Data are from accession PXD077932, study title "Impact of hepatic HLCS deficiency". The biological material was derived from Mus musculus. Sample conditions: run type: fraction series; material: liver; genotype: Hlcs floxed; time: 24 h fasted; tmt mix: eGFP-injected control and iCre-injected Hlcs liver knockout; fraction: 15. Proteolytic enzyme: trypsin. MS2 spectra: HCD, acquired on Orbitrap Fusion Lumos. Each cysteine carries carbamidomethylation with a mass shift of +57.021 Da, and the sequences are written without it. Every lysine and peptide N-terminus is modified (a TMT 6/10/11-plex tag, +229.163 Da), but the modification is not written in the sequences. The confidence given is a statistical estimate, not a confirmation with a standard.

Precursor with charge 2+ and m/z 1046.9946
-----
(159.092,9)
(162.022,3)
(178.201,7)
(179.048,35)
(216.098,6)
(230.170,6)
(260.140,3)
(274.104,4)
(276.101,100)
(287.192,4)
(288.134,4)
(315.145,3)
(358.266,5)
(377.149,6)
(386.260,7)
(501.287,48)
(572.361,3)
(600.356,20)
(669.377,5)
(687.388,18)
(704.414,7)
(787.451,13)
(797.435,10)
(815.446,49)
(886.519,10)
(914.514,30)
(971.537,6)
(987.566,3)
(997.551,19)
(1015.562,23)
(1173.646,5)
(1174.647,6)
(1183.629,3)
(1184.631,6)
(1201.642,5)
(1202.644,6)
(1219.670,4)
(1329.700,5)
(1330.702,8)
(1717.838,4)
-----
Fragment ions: imm. W (159.092), y1 (179.048), internal-SQ (216.098), intact tag (230.170), internal-TW-CO (260.140), internal-GDT (274.104), y2 (276.101), b1 (287.192), internal-TW (288.134), internal-WQ (315.145), a2 (358.266), y3 (377.149), b2 (386.260), b3 (501.287), a4 (572.361), b4 (600.356), b5-H2O (669.377), b5 (687.388), a6 (787.451), b6-H2O (797.435), b6 (815.446), a7 (886.519), b7 (914.514), a8 (987.566), b8-H2O (997.551), b8 (1015.562), a9 (1173.646), a9 isotope (1174.647), b9-H2O (1183.629), b9 (1201.642), b9 isotope (1202.644), b10 (1329.700)
Proposed peptides:
1. GVDVSQVTWQSQGDTPC (99%)
Intensity explained: 91% | Backbone bonds with an ion: 13 of 16 | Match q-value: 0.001 | Protein match: Ketohexokinase (Khk, P97328) | Location: 80-96 | Protein's organism: Mus musculus | Specificity: one end was not made by the enzyme | Stretches of unproven order: S11-D14